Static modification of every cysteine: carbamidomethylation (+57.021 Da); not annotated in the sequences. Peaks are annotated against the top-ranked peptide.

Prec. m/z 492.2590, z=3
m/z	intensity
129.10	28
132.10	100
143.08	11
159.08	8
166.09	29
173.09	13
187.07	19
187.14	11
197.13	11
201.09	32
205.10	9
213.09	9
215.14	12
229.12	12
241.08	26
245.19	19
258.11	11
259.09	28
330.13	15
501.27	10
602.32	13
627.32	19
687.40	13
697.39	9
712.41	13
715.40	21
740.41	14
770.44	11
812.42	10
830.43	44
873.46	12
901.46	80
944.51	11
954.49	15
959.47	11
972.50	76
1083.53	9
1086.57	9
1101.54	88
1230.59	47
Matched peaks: 132.10 is y1; 245.19 is y2; 873.46 is y8; 129.10 is b2++; 501.27 is b4; 602.32 is b5; 715.40 is b6; 830.43 is b7; 901.46 is b8; 972.50 is b9; 1101.54 is b10; 1230.59 is b11; 697.39 is b6-H2O; 812.42 is b7-H2O; 954.49 is b9-H2O; 1083.53 is b10-H2O; 687.40 is a6; 944.51 is a9; 143.08 is internal-AA; 159.08 is internal-DA-CO; 173.09 is internal-AE-CO; 187.07 is internal-DA; 187.14 is internal-TL-CO; 197.13 is internal-TL-H2O; 201.09 is internal-AE; 215.14 is internal-TL; 229.12 is internal-LD; 241.08 is internal-EE-H2O; 258.11 is internal-DAA; 259.09 is internal-EE; 330.13 is internal-AEE
Best hit: KKDETLDAAEEIL
Match confidence: very high
Modified residues: none
Chemical formula: C63H107N15O25
Cleavages seen: 10 of 12
Protein's organism: Caenorhabditis elegans
Residues whose order the peaks leave open: D3-E4

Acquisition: The sample comes from Caenorhabditis elegans. Sample details: strain: syp-4::ha(ie29); gfp::cosa-1(meIs8); genotype: HA-tagged SYP-4, GFP-tagged COSA-1; material: meiotic nuclei from germline; time: young adult (48 hours after L1); medium: peptone-enriched nematode growth medium with E. coli OP50; treatment: bait: anti-HA antibody (SYP-4::HA); extract: anti-HA immunoprecipitation, in-gel digestion. enzyme=chymotrypsin.